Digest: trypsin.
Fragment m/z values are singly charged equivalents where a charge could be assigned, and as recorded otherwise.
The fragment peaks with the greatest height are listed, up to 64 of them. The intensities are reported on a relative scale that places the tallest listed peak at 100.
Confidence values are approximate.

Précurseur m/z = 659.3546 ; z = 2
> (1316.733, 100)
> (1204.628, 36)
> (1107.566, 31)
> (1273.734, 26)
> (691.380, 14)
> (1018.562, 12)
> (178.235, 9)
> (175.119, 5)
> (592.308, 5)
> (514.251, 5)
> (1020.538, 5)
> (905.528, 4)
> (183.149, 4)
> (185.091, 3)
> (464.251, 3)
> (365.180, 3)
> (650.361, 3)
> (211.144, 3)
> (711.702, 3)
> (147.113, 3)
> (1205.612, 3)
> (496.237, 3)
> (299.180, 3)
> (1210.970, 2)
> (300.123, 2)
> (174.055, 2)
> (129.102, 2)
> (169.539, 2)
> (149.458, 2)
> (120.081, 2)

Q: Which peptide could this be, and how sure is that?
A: LPSDTIVQVW[Dioxidation]K (confidence 90%)

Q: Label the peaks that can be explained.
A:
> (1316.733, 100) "?"
> (1204.628, 36) "y10"
> (1107.566, 31) "y9"
> (1273.734, 26) "?"
> (691.380, 14) "y5"
> (1018.562, 12) "?"
> (178.235, 9) "?"
> (175.119, 5) "?"
> (592.308, 5) "y4"
> (514.251, 5) "b5"
> (1020.538, 5) "y8"
> (905.528, 4) "?"
> (183.149, 4) "a2"
> (185.091, 3) "?"
> (464.251, 3) "y3"
> (365.180, 3) "y2"
> (650.361, 3) "?"
> (211.144, 3) "b2"
> (711.702, 3) "?"
> (147.113, 3) "y1"
> (1205.612, 3) "?"
> (496.237, 3) "b5-H2O"
> (299.180, 3) "?"
> (1210.970, 2) "?"
> (300.123, 2) "?"
> (174.055, 2) "?"
> (129.102, 2) "y1-H2O"
> (169.539, 2) "?"
> (149.458, 2) "?"
> (120.081, 2) "?"

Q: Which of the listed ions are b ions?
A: b2 and b5.

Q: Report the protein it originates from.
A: Beta-hexosaminidase (LOC113498601, A0A7E5W1I2, Trichoplusia ni), residues 397 to 407.

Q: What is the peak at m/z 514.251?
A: The peak at m/z 514.251 is assigned to b5, which represents the first 5 residues (LPSDT), charge 1+.

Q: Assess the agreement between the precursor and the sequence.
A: Error in ppm: -2.3 (calculated m/z 659.3561).